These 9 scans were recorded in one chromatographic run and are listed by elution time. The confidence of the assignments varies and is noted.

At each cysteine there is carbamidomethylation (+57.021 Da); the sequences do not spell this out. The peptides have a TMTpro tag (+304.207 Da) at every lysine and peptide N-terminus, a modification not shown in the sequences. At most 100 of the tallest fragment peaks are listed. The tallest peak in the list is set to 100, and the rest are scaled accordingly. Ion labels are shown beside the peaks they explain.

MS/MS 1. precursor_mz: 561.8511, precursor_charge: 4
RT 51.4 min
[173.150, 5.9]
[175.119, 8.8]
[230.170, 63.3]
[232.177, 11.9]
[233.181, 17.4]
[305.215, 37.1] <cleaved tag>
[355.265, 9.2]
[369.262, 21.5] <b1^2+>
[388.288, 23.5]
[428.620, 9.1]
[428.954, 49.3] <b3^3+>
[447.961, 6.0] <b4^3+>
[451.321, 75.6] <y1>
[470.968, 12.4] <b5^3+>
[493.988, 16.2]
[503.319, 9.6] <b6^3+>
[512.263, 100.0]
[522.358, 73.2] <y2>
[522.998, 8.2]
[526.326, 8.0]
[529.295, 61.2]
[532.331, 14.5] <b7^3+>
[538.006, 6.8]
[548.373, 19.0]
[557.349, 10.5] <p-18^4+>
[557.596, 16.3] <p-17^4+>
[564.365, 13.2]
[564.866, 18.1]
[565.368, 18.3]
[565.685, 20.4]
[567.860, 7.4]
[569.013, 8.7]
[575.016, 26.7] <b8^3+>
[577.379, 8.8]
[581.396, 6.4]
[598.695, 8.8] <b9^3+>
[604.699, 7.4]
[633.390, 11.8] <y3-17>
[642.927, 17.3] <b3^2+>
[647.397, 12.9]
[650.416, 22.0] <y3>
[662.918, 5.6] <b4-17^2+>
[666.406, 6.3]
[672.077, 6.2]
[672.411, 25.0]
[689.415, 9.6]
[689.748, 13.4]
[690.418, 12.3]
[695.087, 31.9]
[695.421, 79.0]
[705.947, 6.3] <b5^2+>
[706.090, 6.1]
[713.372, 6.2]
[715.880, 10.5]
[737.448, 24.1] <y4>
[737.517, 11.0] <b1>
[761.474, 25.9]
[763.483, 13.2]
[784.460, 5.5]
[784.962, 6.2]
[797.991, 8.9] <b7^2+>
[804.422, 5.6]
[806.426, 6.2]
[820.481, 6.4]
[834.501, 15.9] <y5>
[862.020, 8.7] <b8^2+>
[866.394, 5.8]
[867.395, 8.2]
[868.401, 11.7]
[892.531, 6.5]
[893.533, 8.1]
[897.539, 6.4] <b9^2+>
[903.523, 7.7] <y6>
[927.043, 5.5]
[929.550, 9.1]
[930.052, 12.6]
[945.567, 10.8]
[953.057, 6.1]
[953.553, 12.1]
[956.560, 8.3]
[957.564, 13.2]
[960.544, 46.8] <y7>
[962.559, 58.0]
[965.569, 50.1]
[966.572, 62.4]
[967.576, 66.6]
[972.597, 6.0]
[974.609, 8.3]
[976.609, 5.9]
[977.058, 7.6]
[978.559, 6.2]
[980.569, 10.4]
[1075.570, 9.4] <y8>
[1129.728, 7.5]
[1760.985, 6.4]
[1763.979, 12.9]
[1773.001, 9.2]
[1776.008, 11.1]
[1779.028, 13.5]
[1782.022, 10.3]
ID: KKDGS(-h2o)PSQAK [high, 90%]

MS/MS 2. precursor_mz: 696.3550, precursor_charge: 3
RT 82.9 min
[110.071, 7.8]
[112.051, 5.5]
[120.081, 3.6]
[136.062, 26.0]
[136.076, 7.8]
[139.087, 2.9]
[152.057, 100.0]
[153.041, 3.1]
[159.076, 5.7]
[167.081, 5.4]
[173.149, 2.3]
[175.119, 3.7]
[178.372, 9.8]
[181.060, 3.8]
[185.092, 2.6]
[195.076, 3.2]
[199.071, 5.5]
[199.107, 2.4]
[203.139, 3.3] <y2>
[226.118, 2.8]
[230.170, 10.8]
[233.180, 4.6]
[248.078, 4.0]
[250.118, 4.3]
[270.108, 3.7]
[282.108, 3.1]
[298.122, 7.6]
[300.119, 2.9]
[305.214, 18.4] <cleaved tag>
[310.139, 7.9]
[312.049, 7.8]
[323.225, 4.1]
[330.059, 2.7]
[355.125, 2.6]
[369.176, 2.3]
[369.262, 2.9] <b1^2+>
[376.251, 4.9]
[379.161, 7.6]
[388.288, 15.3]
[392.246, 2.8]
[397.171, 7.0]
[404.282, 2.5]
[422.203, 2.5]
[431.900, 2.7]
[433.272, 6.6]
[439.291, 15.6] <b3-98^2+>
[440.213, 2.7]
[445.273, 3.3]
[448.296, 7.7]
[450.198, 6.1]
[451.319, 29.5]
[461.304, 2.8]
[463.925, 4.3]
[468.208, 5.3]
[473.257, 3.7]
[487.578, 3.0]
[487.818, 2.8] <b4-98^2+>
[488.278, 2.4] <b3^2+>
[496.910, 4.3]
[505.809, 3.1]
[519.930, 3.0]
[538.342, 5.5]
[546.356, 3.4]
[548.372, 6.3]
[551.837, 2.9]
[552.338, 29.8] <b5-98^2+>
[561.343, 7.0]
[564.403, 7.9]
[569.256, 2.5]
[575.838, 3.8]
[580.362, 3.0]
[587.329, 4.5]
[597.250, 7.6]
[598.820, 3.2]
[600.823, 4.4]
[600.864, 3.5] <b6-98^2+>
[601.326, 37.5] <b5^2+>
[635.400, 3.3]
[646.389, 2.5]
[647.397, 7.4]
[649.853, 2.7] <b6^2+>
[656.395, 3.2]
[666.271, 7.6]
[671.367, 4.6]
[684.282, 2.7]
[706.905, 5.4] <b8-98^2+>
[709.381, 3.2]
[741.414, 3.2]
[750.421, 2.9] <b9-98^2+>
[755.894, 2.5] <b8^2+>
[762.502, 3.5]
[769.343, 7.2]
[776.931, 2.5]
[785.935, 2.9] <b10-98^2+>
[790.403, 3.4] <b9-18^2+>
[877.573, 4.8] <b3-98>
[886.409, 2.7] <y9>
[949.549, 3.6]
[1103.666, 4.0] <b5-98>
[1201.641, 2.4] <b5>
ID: KAS(ph)PEPPDSAESAL [very high, 99%]

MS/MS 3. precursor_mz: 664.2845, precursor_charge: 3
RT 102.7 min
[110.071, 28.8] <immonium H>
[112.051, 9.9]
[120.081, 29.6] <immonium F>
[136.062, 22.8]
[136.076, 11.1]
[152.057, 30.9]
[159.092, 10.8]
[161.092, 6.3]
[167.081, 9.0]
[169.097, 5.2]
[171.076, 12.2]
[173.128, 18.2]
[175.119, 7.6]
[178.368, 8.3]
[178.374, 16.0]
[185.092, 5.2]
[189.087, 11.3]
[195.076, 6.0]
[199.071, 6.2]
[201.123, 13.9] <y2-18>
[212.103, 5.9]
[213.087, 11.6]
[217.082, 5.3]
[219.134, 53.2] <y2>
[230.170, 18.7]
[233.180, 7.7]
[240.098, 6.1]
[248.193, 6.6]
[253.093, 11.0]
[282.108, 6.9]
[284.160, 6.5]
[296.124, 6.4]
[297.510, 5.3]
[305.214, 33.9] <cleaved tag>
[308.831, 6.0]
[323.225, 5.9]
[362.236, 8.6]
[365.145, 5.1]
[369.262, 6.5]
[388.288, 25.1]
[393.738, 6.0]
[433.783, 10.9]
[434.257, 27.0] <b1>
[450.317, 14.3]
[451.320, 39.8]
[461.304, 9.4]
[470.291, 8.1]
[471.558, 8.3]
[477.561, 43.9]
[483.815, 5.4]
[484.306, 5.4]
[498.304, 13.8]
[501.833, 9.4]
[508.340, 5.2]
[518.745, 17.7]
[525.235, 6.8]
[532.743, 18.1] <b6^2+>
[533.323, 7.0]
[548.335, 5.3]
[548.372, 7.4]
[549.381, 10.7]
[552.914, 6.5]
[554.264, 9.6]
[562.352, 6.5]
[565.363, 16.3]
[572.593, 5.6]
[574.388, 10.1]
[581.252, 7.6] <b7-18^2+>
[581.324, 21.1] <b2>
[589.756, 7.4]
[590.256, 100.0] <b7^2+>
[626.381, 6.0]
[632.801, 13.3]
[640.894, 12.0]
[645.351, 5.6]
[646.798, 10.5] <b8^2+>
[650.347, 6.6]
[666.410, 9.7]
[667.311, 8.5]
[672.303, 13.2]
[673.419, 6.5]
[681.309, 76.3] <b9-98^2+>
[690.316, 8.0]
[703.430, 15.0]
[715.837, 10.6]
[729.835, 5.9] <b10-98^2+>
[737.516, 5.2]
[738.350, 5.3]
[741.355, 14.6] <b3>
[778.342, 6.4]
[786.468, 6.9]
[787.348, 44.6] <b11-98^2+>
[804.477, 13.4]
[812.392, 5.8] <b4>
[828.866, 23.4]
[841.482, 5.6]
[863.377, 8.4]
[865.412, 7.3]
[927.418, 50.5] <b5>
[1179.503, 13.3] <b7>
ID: EFCADHDIS(ph)PDTSL [very high, 99%]

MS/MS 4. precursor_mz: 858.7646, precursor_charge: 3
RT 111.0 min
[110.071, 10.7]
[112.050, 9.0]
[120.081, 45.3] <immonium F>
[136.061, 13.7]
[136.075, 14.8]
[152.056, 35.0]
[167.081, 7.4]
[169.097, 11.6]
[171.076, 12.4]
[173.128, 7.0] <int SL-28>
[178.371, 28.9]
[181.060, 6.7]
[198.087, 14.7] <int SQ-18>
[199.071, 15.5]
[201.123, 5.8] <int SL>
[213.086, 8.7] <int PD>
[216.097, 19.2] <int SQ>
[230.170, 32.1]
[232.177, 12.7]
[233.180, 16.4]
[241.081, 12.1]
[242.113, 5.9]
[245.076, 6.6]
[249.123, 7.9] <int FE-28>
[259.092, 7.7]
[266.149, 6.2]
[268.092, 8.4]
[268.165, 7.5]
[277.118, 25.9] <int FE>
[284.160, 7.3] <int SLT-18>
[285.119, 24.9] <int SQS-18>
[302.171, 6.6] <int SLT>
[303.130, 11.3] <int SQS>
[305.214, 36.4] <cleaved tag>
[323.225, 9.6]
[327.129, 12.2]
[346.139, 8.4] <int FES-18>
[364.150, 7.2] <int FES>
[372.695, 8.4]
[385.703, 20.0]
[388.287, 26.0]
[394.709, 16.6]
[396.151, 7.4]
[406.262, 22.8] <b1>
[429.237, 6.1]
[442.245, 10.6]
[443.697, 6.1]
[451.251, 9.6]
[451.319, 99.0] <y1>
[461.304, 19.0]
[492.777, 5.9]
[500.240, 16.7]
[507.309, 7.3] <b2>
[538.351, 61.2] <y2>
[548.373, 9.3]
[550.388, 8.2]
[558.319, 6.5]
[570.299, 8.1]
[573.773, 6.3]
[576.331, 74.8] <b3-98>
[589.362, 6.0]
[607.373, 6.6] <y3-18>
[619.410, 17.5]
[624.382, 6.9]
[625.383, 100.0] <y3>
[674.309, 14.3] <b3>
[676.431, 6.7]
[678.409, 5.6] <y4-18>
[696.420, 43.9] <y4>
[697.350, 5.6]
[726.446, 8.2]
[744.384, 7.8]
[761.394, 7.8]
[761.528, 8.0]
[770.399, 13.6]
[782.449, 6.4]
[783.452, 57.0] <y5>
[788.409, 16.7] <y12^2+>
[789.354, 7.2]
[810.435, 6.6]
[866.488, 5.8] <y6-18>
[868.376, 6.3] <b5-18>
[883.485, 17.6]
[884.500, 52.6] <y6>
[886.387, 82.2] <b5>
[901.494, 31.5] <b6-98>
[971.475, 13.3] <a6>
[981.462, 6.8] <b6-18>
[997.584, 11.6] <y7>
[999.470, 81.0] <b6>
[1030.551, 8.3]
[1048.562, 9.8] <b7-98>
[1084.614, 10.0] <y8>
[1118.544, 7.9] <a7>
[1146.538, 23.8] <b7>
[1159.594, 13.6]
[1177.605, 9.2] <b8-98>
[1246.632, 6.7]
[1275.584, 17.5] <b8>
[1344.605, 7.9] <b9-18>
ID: TTS(ph)PDLFESQSLTSASSK [very high, 98%]

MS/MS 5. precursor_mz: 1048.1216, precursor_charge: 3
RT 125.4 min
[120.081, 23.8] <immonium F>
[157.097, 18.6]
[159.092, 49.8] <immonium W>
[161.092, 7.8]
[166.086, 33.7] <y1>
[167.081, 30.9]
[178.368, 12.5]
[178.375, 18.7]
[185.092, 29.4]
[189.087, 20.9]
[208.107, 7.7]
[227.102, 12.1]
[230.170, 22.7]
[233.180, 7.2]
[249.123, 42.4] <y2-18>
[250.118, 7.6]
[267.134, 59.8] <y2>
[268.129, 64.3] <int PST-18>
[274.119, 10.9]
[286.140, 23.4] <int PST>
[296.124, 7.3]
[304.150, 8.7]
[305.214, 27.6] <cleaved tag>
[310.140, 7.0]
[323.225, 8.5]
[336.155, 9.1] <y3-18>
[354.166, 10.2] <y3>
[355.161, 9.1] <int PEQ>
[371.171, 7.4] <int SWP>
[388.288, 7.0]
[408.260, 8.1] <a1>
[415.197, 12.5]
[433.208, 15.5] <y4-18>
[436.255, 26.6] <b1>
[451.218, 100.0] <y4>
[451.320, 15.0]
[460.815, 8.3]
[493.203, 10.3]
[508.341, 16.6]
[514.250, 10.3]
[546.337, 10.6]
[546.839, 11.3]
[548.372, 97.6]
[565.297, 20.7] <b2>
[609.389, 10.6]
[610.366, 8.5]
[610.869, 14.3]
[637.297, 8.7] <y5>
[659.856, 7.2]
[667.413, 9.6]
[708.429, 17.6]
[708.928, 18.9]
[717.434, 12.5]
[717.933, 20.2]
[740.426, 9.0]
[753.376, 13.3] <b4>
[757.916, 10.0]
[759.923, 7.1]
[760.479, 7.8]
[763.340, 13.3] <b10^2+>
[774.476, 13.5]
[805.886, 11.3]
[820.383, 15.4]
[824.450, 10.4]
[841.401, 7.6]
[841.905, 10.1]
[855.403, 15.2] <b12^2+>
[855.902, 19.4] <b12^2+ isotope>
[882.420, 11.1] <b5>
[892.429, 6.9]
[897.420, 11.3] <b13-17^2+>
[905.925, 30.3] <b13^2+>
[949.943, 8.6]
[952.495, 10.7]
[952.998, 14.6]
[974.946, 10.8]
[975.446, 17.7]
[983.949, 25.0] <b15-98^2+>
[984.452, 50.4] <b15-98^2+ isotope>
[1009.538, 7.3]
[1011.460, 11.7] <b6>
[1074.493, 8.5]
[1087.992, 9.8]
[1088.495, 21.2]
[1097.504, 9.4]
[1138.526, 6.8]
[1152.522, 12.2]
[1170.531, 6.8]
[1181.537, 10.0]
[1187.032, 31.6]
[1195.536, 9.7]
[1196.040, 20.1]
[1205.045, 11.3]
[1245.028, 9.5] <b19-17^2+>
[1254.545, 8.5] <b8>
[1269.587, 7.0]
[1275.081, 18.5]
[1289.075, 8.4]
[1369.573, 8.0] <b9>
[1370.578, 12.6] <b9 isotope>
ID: MESTEENEDRLATSS(ph)PEQSWPSTF [moderate, 80%]; else MESTEENEDRLATS(ph)SPEQSWPSTF [very low, 15%]
Too few site-determining ions to place the modification firmly.

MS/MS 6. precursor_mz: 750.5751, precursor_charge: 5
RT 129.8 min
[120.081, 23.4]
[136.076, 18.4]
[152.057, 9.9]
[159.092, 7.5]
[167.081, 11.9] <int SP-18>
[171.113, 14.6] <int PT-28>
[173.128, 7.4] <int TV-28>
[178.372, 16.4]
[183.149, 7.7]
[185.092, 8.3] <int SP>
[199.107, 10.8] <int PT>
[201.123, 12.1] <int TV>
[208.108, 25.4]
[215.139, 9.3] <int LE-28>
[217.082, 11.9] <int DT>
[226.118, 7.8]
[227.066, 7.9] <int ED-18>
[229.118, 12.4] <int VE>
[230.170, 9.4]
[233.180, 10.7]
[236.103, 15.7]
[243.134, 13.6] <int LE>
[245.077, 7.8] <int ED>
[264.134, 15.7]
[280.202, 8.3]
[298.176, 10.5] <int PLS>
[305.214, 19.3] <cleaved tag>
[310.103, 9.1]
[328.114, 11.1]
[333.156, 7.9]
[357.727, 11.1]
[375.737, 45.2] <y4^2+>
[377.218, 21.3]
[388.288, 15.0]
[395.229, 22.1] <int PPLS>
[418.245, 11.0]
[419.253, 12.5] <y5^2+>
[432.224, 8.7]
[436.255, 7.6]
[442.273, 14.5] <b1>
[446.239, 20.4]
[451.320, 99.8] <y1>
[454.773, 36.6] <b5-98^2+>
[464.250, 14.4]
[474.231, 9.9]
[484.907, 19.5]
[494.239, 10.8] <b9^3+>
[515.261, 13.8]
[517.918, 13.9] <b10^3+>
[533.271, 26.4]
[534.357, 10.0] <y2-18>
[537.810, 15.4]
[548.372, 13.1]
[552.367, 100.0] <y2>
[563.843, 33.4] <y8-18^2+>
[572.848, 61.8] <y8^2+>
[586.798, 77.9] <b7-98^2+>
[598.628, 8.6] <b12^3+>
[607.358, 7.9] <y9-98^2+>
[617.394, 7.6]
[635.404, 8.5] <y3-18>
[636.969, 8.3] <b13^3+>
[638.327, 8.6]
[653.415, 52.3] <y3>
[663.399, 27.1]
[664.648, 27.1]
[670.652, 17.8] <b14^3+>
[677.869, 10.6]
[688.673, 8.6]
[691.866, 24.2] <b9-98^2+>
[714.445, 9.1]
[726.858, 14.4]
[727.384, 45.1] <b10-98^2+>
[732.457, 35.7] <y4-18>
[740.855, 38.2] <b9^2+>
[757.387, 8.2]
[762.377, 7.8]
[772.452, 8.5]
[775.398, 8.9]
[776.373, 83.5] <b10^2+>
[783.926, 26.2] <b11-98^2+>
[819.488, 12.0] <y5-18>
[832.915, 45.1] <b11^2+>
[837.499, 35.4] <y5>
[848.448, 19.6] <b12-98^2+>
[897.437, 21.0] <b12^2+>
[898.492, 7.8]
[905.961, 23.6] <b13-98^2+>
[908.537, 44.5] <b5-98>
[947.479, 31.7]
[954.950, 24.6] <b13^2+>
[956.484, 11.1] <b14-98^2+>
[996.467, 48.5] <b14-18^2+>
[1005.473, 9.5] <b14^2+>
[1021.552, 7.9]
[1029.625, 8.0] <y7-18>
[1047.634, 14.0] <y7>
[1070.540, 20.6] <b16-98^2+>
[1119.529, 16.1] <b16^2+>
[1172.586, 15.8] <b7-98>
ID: HQVRT(ph)PS(ph)PLALEDTVELSS(ph)PPLSPTTK [high, 90%]; else HQVRT(ph)PS(ph)PLALEDTVELS(ph)SPPLSPTTK [very low, 5%]
Too few site-determining ions to place the modification firmly.

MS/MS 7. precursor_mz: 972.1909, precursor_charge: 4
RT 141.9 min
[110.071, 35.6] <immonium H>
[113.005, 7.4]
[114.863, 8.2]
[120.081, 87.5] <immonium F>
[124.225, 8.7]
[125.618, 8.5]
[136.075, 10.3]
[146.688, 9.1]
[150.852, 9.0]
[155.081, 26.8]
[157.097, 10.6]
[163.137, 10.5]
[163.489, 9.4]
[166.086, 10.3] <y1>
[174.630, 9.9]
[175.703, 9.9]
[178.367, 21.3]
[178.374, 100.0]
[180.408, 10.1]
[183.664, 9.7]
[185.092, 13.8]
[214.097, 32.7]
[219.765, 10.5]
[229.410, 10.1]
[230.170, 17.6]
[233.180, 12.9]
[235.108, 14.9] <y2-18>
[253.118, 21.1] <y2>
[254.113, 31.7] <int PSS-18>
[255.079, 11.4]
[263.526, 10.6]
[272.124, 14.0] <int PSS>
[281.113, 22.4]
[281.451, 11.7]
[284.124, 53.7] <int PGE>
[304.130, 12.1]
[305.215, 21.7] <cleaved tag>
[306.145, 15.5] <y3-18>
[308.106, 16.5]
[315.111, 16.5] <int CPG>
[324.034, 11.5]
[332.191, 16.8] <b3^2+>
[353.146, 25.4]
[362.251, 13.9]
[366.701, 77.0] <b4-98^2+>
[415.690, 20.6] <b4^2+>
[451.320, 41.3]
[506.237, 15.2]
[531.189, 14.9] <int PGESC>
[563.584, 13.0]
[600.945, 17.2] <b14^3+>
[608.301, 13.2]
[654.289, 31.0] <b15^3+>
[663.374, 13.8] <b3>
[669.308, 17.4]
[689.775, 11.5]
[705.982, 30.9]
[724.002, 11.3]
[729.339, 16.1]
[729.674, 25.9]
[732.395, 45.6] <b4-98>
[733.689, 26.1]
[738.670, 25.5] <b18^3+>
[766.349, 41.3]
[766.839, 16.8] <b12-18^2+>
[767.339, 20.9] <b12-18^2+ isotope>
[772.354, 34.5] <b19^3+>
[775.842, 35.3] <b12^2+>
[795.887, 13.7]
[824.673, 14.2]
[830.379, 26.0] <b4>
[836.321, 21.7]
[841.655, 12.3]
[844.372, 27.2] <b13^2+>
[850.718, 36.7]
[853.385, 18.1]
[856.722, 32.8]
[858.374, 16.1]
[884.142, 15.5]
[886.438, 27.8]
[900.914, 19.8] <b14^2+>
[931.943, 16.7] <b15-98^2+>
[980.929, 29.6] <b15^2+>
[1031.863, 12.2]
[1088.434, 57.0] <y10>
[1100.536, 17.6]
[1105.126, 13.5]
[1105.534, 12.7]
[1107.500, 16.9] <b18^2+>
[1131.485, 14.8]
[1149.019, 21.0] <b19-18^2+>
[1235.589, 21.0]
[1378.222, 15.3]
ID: SRDS(ph)PTGSSGSFHLCPGVTPSSIVPGESCFSASF [high, 90%]

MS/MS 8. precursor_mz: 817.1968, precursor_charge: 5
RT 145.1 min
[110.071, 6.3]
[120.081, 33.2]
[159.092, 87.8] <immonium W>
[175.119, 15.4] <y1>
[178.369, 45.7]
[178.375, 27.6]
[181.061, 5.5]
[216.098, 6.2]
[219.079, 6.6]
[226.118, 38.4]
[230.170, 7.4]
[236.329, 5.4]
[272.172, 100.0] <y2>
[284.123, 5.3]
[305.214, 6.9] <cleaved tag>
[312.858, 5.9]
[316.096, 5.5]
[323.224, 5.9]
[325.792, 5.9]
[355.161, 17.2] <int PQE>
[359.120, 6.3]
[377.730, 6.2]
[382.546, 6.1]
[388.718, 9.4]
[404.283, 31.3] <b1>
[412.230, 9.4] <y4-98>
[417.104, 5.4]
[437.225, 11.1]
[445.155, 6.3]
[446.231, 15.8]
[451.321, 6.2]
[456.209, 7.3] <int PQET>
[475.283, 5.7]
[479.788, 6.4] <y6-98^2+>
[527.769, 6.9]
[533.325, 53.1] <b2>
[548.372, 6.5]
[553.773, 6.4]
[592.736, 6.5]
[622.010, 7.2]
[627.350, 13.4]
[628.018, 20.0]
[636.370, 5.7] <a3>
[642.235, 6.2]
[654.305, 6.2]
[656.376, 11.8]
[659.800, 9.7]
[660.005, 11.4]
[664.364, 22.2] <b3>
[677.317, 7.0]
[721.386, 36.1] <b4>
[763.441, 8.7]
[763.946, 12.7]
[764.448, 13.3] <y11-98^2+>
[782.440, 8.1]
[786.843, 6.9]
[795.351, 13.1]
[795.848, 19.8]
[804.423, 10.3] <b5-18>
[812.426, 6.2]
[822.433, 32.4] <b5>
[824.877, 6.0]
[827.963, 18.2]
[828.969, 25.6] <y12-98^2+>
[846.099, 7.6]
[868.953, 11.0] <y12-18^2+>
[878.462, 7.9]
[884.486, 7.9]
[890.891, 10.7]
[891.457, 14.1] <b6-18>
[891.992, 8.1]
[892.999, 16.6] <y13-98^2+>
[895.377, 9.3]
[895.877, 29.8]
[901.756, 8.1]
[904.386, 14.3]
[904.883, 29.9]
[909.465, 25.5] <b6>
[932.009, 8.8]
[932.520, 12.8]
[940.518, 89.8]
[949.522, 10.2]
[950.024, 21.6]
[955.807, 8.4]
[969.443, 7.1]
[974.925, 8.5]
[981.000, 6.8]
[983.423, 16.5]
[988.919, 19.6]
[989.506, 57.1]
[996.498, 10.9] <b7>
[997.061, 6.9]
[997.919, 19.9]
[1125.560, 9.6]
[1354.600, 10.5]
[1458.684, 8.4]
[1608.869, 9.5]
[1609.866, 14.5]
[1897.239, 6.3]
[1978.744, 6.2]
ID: VEMGTSSQNDVDM(ox)SWIPQETLNQINKAS(ph)PR with an M+2 precursor [high, 90%]

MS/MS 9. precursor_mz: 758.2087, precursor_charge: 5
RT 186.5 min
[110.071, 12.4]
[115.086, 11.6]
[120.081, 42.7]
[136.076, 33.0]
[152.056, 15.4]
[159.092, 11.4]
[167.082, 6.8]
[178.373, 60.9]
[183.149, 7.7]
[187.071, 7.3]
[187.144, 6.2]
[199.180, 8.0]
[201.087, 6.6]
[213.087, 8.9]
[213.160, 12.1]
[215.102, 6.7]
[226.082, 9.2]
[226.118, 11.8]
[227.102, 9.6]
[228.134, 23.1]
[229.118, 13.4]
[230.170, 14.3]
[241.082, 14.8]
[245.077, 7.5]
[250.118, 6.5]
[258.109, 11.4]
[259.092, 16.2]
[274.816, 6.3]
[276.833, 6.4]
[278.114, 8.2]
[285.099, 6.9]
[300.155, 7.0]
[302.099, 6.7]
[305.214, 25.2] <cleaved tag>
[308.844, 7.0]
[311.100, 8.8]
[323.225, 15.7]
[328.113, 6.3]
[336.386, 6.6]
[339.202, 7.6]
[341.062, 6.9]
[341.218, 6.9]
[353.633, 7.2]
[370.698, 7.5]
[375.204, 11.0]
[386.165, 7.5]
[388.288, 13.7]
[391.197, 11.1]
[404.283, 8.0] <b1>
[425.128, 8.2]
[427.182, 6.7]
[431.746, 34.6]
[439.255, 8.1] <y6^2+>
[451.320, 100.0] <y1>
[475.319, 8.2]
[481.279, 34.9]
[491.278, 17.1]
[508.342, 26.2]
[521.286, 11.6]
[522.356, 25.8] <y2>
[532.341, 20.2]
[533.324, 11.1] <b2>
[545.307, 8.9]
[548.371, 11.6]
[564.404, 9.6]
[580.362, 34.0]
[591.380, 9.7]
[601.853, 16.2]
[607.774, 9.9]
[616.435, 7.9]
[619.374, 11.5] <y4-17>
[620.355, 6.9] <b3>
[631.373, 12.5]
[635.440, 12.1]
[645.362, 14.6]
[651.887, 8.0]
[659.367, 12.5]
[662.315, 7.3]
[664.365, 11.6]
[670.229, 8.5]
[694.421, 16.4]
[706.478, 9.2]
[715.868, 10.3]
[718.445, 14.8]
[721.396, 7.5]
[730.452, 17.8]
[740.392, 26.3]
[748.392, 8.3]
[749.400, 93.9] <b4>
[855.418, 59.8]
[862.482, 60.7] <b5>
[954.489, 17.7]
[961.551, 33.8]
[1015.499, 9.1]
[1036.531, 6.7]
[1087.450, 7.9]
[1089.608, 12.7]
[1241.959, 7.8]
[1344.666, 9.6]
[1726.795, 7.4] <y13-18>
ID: VESELEKQKGMMRPNAS(ph)QP(ox)GGAK with an M+2 precursor [low, 40%]; else VESELEKQKGM(ox)MRPN(deam)AS(ph)QPGGAK with an M+1 precursor [very low, 15%]; else VESELEKQKGM(ox)MRPNAS(ph)QPGGAK with an M+2 precursor [very low, 10%]; else VESELEKQKGMM(ox)RPNAS(ph)QPGGAK with an M+2 precursor [very low, 10%]

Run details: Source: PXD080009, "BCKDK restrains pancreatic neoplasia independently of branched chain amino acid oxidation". Material from Mus musculus was analysed. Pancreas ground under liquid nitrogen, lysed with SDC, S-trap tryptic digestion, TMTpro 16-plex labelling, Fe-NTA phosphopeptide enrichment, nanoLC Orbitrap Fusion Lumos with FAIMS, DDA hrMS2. The protease here was trypsin. The instrument was Orbitrap Fusion Lumos, and the fragmentation method was HCD.